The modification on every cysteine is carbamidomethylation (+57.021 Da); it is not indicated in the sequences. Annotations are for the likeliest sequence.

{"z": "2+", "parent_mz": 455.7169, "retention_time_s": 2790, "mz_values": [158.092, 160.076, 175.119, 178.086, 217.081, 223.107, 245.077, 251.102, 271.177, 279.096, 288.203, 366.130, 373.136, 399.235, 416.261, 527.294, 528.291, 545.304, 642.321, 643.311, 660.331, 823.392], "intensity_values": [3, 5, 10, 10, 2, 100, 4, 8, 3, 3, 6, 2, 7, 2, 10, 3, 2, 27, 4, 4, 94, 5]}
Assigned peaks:
m/z 175.119: y1
m/z 288.203: y2
m/z 416.261: y3
m/z 545.304: y4
m/z 660.331: y5
m/z 823.392: y6
m/z 251.102: b2
m/z 366.130: b3
m/z 158.092: y1-NH3
m/z 271.177: y2-NH3
m/z 399.235: y3-NH3
m/z 527.294: y4-H2O
m/z 642.321: y5-H2O
m/z 223.107: a2
m/z 217.081: internal DE-CO
m/z 245.077: internal DE
m/z 279.096: internal YD
m/z 373.136: internal DEQ
Top candidate: SYDEQIR
Estimated confidence: very high, 99%
Lower-ranked matches: none
Modified residues: none | Error: +0.0 ppm | Backbone bonds with an ion: 6 of 6 | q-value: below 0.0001 | Observed mass: 909.419 Da | Order not fixed by the main ion series: none

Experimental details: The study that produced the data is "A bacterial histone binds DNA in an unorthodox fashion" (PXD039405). Conditions of this sample: organism: Bdellovibrio bacteriovorus; material: cells; extract: whole cell extract; method: Q Exactive, HCD, 120 min gradient. For digestion, trypsin was used. Fragmentation technique: HCD.